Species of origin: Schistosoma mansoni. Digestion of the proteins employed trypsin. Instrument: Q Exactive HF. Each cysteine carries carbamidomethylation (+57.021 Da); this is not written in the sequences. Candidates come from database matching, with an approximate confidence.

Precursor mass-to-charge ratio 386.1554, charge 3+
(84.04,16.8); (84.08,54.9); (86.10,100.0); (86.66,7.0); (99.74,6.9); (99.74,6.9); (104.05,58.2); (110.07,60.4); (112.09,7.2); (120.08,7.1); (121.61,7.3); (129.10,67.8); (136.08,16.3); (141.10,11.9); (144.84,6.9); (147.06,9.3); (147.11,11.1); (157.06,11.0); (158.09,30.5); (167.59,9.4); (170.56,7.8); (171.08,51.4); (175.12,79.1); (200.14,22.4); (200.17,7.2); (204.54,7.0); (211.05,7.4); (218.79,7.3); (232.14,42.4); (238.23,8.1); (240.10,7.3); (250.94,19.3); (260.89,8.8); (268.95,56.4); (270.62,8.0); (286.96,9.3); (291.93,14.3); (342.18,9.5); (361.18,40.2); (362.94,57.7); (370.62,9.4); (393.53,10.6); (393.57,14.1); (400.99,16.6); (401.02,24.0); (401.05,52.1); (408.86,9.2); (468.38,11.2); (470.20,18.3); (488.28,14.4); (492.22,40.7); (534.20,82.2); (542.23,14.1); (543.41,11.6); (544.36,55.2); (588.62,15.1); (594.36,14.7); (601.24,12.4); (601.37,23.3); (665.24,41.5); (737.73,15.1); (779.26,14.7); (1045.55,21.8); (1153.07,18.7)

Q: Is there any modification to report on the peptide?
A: Yes. Mods: oxidation on M1.

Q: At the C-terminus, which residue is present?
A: Arginine, symbol R.

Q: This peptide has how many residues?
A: 9 residues long.

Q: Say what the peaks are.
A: {"y1": 175.12, "y2": 232.14, "y3": 361.18, "y4": 492.22, "b4": 534.20, "b5": 665.24, "y1-NH3": 158.09, "b4-CH4SO": 470.20, "b5-CH4SO": 601.24, "imm(E-H2O)": 84.04, "imm(M)": 104.05, "imm(R-NH3)": 112.09}

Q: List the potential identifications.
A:
- M[Oxidation]RDDMMEGR (98%)